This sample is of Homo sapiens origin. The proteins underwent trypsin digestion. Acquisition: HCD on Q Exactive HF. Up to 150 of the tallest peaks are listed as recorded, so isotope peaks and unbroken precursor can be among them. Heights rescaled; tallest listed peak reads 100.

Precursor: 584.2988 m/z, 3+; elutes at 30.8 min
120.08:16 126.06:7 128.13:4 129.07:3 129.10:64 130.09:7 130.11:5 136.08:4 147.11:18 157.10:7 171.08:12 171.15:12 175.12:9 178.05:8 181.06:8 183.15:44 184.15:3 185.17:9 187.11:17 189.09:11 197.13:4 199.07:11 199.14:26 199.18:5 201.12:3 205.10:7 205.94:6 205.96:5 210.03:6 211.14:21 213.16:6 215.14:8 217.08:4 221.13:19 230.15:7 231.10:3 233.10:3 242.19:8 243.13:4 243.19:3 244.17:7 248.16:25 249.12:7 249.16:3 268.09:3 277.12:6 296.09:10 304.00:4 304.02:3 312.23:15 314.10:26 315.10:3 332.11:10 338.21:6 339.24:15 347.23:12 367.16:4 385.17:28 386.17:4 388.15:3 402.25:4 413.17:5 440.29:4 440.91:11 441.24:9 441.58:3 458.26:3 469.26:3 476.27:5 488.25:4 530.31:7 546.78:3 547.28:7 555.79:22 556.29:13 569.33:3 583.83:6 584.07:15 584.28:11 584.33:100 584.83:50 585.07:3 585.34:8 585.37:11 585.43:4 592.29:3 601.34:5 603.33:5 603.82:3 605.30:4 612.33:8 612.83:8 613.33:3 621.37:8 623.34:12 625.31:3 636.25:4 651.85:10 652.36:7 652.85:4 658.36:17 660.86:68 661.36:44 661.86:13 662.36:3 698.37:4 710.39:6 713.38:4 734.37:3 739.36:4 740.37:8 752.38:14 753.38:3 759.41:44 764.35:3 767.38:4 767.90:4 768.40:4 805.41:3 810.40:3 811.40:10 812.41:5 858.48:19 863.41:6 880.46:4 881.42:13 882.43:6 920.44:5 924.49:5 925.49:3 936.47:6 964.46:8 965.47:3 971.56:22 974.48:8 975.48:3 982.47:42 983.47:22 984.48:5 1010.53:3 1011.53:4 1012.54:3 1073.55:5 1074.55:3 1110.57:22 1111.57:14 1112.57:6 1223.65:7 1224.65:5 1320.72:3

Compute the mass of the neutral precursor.
The calculation (m/z − 1.00728) × 3 returns 1749.875 Da.

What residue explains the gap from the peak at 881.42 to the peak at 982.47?
The separation is 101.05, consistent with threonine (T) at residue mass 101.05.

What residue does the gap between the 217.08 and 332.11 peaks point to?
The residue mass of aspartate (D) is 115.03, which matches the gap of 115.03.

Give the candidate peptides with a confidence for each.
ESDVPLKTEEFEVTK
Confidence in the match: confident

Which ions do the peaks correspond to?
mz,ion
660.86,y11++
129.10,y1-H2O+
661.36,y11++ isotope
982.47,y8+
314.10,b3-H2O+
248.16,y2+
555.79,y9++
983.47,y8+ isotope
1110.57,y9+
147.11,y1+
120.08,immonium F
339.24,internal PLK
752.38,y6+
1111.57,y9+ isotope
556.29,y9++ isotope
661.86,y11++ 2nd isotope
881.42,y7+
347.23,y3+
623.34,y5+
189.09,a2+
199.07,b2-H2O+
651.85,y11-H2O++
332.11,b3+
964.46,y8-H2O+
612.83,y10++ isotope
612.33,y10++
130.09,y1-NH3+
652.36,y11-H2O++ isotope
230.15,y2-H2O+
1223.65,y10+
1112.57,y9+ 2nd isotope
863.41,y7-H2O+
710.39,y12++
882.43,y7+ isotope
603.33,y10-H2O++
1224.65,y10+ isotope
130.11,y1-H2O+ isotope
413.17,b4-H2O+
984.48,y8+ 2nd isotope
476.27,y4+
698.37,internal PLKTEE
652.85,y11-H2O++ 2nd isotope
767.90,y13++
217.08,b2+
768.40,y13++ isotope
440.29,internal PLKT
753.38,y6+ isotope
662.36,y11++ 3rd isotope
965.47,y8-H2O+ isotope
249.16,y2+ isotope
1320.72,y11+
603.82,y10-H2O++ isotope
734.37,y6-H2O+
613.33,y10++ 2nd isotope
458.26,y4-H2O+
569.33,internal PLKTE
546.78,y9-H2O++
315.10,b3-H2O+ isotope